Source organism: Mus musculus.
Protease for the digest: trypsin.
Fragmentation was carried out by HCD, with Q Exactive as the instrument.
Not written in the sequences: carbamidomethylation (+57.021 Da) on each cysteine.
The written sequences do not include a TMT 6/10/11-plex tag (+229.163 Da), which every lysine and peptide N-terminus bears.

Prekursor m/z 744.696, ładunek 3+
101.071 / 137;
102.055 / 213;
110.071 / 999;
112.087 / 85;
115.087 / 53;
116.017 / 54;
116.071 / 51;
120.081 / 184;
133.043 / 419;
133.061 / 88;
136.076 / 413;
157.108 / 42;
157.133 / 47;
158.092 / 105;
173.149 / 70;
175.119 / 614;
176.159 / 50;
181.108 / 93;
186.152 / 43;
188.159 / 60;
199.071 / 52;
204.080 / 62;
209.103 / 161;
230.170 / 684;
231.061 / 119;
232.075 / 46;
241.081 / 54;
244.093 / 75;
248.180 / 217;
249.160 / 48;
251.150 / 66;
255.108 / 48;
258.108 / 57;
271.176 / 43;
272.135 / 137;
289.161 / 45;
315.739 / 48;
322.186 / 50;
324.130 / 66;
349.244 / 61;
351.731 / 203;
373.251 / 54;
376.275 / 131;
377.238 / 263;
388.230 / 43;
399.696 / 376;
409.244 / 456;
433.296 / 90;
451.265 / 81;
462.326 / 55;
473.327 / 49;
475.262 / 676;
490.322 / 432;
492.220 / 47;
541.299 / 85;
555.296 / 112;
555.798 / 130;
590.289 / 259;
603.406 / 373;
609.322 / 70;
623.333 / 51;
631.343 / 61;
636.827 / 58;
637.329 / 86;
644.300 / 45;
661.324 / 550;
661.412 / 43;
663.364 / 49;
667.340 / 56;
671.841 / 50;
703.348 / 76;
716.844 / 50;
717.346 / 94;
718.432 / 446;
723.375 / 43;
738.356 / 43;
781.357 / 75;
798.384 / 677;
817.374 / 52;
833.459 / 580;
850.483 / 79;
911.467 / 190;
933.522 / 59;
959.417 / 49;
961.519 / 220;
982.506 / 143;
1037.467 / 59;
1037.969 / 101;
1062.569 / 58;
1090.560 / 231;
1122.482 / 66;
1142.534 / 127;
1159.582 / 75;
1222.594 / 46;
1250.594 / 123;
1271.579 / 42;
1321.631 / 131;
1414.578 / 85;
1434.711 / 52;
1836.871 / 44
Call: FLLDDQECAIHADSVNR
ID confidence: fairly high
Elemental formula: C92[13C]4H151N26[15N]O32S
Monoisotopic mass: 2231.0844 Da
Share of listed intensity explained: 71%
Cleavages seen: 16 of 16
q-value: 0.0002
Protein: Cingulin-like protein 1 (Cgnl1, Q6AW69)
What each peak is: Imm-H at 110.071; tag ion at 230.170; y7 at 798.384; y4 at 475.262; y1 at 175.119; b5 at 833.459; y6 at 661.324; b4 at 718.432; b2 at 490.322; Imm-C(cam) at 133.043; y7++ at 399.696; b3 at 603.406; b1 at 377.238; y5 at 590.289; b7 at 1090.560; b6 at 961.519; Imm-E at 102.055; y8 at 911.467; Imm-F at 120.081; internal-HA at 209.103; y9 at 982.506; y2-NH3 at 272.135; Imm-Q at 101.071; b9 at 1321.631; y10 at 1142.534; b8 at 1250.594; internal-DD at 231.061; y1-NH3 at 158.092; internal-HA-CO at 181.108; Imm-R-NH3 at 112.087; internal-DQ at 244.093; y7-NH3 at 781.357; internal-IH at 251.150; internal-HAD at 324.130; internal-CA-CO at 204.080; a1 at 349.244; a6 at 933.522; a7 at 1062.569; internal-QE at 258.108; a2 at 462.326; b10 at 1434.711; internal-AIH at 322.186; internal-CA at 232.075; a8 at 1222.594; y6-NH3 at 644.300; y2 at 289.161; y3 at 388.230; y1-H2O at 157.108; y11 at 1271.579